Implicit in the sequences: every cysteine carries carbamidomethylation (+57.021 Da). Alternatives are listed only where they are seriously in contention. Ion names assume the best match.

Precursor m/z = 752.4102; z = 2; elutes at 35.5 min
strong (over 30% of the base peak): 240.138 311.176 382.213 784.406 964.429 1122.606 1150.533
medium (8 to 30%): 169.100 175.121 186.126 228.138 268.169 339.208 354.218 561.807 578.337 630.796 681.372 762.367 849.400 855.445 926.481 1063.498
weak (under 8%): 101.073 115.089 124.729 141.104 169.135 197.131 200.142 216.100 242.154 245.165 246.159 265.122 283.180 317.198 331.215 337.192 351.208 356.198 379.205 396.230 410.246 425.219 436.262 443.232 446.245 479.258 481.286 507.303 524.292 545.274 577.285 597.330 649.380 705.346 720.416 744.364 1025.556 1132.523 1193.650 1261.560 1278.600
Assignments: {"y1 +R": 175.121, "y5": 545.274, "y8 +PAA": 784.406, "y9 +A": 855.445, "y10 +A": 926.481, "y11 +V": 1025.556, "y12 +P": 1122.606, "y12++": 561.807, "y13 +A": 1193.650, "y13++": 597.330, "y15++ +PA": 681.372, "b3 +AAP": 240.138, "b4 +A": 311.176, "b5 +A": 382.213, "b7 +PV": 578.337, "b8 +A": 649.380, "b9 +A": 720.416, "a2": 115.089, "a4": 283.180, "a5": 354.218, "int(AP-CO)": 141.104, "int(AP)": 169.100, "int(PV-CO)": 169.135, "int(PV)": 197.131, "int(VAA)": 242.154, "int(APV)": 268.169, "int(PAAP)": 337.192, "int(AAPV)": 339.208, "int(PAAPV)": 436.262, "int(PAAPVA)": 507.303}
Hits:
  AAPAAPVAAPAAPTGDR: very strong
Modified residues: none
Elemental formula: C65H106N20O21
Precursor mass error: +14.4 ppm
Matched intensity: 62%
Backbone bonds with an ion: 10 of 16
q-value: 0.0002
From protein: Dihydrolipoamide acetyltransferase component of pyruvate dehydrogenase complex (CNY62_01960, A0A1D2L7B2)
Organism: Brochothrix thermosphacta
Precursor neutral mass: 1502.806 Da
Residues whose order the peaks leave open: P10-A12, P13-D16
Probable second peptide in the scan: GGIQSVDSGQMEAAR, 2+, precursor 753.37. Ions: b3 228.138, y2 246.159, y3 317.198, b4 356.198, b5 443.232, y4 446.245, y5 577.285, y6 705.346, b8 744.364, y7 762.367, y8 849.400, y9 964.429, y10 1063.498, y11 1150.533, y12 1278.600

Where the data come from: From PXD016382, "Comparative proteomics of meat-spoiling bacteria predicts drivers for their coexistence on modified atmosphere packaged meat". Recorded for this sample: material: bacterial cells; medium: meat simulation medium; time: exponential growth phase. Proteolysis was carried out with trypsin. These are HCD spectra acquired on Q Exactive HF-X.